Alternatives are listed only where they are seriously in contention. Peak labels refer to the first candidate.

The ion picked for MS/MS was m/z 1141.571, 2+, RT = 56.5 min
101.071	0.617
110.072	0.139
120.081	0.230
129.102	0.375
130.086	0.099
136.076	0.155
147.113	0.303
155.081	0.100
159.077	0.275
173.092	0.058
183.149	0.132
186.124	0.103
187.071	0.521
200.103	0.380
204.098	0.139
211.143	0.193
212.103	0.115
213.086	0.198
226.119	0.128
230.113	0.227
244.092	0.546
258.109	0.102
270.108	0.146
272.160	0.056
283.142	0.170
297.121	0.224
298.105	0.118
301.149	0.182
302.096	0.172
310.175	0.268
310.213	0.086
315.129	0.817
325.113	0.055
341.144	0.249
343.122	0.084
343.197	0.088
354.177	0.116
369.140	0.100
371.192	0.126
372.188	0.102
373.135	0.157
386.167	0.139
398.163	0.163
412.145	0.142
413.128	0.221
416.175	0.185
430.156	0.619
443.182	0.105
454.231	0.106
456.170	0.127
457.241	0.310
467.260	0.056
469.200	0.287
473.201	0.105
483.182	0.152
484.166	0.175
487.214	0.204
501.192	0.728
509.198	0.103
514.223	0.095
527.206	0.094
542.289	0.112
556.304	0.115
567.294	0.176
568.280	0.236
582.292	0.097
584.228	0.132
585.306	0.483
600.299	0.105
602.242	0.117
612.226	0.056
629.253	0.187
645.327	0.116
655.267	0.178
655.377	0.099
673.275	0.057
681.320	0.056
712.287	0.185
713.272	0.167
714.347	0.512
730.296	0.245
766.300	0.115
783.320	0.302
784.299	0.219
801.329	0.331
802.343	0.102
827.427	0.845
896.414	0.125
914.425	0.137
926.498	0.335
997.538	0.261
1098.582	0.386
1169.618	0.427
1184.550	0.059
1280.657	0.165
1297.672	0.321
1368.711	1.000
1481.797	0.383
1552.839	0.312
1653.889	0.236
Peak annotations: 101.071 (imm(Q)), 120.081 (imm(F)), 129.102 (y1-H2O), 130.086 (y1-NH3), 136.076 (imm(Y)), 147.113 (y1), 155.081 (int TA-H2O), 159.077 (a2), 173.092 (int TA), 187.071 (b2), 200.103 (int AQ), 212.103 (int QT-H2O), 230.113 (int QT), 244.092 (int QD), 258.109 (int EQ), 272.160 (int TAV), 283.142 (int AQT-H2O), 297.121 (b3-H2O), 298.105 (b3-NH3), 301.149 (int AQT), 310.175 (y2), 315.129 (b3), 343.197 (int ATAV), 371.192 (int LEQ), 372.188 (int AQTA), 386.167 (int AQDA), 412.145 (b4-H2O), 413.128 (b4-NH3), 416.175 (int DAQT), 430.156 (b4), 457.241 (y3), 473.201 (a5), 483.182 (b5-H2O), 484.166 (b5-NH3), 501.192 (b5), 567.294 (y4-H2O), 568.280 (y4-NH3), 585.306 (y4), 612.226 (b6-NH3), 629.253 (b6), 712.287 (b7-H2O), 713.272 (b7-NH3), 714.347 (y5), 730.296 (b7), 783.320 (b8-H2O), 784.299 (b8-NH3), 801.329 (b8), 827.427 (y6), 896.414 (b9-H2O), 914.425 (b9), 926.498 (y7), 997.538 (y8), 1098.582 (y9), 1169.618 (y10), 1184.550 (b12), 1280.657 (y11-NH3), 1297.672 (y11), 1368.711 (y12), 1481.797 (y13), 1552.839 (y14), 1653.889 (y15)
Proposed peptide: DAQDAQTAIAQATAVLEQFYK (confidence 0.99)
Elemental formula: C100H156N26O35 | Monoisotopic mass: 2281.1226 Da | Matched intensity: 78% | Bonds covered: 19 of 20 | Residues whose order the peaks leave open: D1-A2

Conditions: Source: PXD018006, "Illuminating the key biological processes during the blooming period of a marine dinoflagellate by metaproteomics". In terms of species, the sample is from Prorocentrum donghaiense. Conditions of this sample: material: cells (field phytoplankton); setting: coastal sea, dinoflagellate bloom area; extract: tryptic peptides, high-pH reversed-phase fraction. The peptides result from digestion with trypsin. Recorded with HCD fragmentation (instrument: Q Exactive HF).